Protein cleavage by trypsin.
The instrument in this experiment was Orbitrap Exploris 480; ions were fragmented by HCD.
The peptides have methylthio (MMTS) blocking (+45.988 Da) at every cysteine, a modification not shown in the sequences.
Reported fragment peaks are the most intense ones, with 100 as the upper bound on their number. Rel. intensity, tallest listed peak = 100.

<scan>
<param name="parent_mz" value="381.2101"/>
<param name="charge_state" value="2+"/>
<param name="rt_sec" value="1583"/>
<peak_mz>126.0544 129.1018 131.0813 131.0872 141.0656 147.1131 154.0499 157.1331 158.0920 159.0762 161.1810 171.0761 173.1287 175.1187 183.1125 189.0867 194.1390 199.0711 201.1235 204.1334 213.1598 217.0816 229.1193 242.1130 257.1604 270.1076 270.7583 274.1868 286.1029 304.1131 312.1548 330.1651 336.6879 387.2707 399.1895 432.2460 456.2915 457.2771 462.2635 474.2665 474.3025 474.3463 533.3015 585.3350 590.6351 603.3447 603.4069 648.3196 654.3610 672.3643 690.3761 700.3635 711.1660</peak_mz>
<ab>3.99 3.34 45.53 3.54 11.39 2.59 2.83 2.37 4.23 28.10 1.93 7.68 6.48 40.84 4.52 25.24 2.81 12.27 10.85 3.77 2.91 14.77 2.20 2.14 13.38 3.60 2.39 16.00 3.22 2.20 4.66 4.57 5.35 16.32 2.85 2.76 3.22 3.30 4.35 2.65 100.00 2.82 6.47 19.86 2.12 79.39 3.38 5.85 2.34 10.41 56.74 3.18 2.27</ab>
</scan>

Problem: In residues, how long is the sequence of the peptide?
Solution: 7 amino acid residues.

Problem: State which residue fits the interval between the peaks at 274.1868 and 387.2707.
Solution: The separation is 113.0839, consistent with leucine or isoleucine (L/I) at residue mass 113.0841.

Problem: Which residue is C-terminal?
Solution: R = arginine.

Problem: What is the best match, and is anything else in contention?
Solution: ASESLVR
Confidence in the match: firm

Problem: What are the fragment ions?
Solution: 474.3025 = y4; 603.3447 = y5; 690.3761 = y6; 131.0813 = a2; 175.1187 = y1; 159.0762 = b2; 189.0867 = int SE-CO; 585.3350 = y5-H2O; 387.2707 = y3; 274.1868 = y2; 217.0816 = int SE; 257.1604 = y2-NH3; 199.0711 = int SE-H2O; 141.0656 = b2-H2O; 201.1235 = int SL; 672.3643 = y6-H2O; 173.1287 = int SL-CO; 336.6879 = y6-H2O++; 312.1548 = int ESL-H2O; 330.1651 = int ESL; 183.1125 = int SL-H2O; 158.0920 = y1-NH3; 270.1076 = b3-H2O; 457.2771 = y4-NH3; 286.1029 = int SES-H2O; 456.2915 = y4-H2O; 213.1598 = int LV; 304.1131 = int SES

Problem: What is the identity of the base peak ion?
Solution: m/z 474.3025, ion y4, the last 4 residues (SLVR), charge 1+.

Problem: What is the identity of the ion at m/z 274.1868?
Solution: m/z 274.1868: y2, the last 2 residues (VR), charge 1+.

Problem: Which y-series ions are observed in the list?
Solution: y1, y2, y3, y4, y5 and y6.